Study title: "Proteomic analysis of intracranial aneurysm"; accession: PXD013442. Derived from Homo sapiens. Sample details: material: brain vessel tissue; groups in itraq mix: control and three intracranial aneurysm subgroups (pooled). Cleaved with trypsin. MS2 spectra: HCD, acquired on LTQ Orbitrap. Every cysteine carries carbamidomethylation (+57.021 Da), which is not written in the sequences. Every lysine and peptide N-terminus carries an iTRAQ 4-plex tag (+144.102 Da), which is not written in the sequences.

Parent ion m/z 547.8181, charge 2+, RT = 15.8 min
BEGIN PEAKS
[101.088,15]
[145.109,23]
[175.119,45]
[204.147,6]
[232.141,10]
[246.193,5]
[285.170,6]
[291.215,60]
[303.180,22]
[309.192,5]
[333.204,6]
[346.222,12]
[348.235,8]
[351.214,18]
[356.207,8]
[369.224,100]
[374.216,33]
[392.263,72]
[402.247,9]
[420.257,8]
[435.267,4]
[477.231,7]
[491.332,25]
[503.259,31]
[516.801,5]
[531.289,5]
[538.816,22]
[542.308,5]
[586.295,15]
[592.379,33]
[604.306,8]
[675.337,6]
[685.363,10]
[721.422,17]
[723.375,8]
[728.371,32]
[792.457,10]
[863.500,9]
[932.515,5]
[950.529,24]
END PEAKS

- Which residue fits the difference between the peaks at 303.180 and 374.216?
  Spacing 71.036 -> alanine (A), residue mass 71.037.

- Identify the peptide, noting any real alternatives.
  SAAETVTK
Chance of being right: 99%
Also possible: none found

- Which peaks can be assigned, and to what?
    145.11 intact tag
  204.15 a1
  232.14 b1
  285.17 b2-18
  291.22 y1
  303.18 b2
  346.22 a3
  356.21 b3-18
  374.22 b3
  392.26 y2
  491.33 y3
  503.26 b4
  538.82 precursor-18^2+
  586.30 b5-18
  592.38 y4
  604.31 b5
  685.36 b6-18
  721.42 y5
  792.46 y6
  863.50 y7

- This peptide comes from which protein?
  10 kDa heat shock protein, mitochondrial (HSPE1, P61604), residues 21 to 28.